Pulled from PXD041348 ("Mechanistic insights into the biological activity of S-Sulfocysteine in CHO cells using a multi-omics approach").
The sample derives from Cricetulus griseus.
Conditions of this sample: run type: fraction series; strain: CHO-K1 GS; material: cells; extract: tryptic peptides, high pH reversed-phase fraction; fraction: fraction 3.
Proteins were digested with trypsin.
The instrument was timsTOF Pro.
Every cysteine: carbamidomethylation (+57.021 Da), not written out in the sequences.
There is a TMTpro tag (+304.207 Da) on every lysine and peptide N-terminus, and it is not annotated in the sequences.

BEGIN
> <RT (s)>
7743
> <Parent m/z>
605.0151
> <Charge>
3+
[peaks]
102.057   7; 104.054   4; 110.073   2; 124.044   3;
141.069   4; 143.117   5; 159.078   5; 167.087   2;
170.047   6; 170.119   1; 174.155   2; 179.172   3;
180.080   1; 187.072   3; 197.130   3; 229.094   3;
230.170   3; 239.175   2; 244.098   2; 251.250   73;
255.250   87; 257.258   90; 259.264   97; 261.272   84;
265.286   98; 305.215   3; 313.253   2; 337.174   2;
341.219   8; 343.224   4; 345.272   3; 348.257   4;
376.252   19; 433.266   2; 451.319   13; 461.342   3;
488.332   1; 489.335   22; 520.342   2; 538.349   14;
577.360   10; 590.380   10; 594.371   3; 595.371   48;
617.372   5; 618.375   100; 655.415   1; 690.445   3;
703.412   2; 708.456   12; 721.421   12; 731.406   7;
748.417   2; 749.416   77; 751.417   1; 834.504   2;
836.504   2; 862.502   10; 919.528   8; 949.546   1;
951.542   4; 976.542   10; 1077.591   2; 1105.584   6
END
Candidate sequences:
- AIEMLGGELGSK - secure
PTMs: only the fixed ones
Chemical formula: C67[13C]14H139N15[15N]4O24S
Precursor error: -4.3 ppm
Measured neutral mass: 1812.023 Da
Fragment matches: {"imm. M": 104.054, "whole tag": 305.215, "a1": 348.257, "b1": 376.252, "y1": 451.319, "a2": 461.342, "b2": 489.335, "y2-H2O": 520.342, "y2": 538.349, "y3-H2O": 577.360, "a3": 590.380, "y3": 595.371, "b3": 618.375, "y4-H2O": 690.445, "y4": 708.456, "a4": 721.421, "b4-H2O": 731.406, "b4": 749.416, "a5": 834.504, "b5": 862.502, "b6": 919.528, "y7": 951.542, "b7": 976.542, "a8": 1077.591, "b8": 1105.584}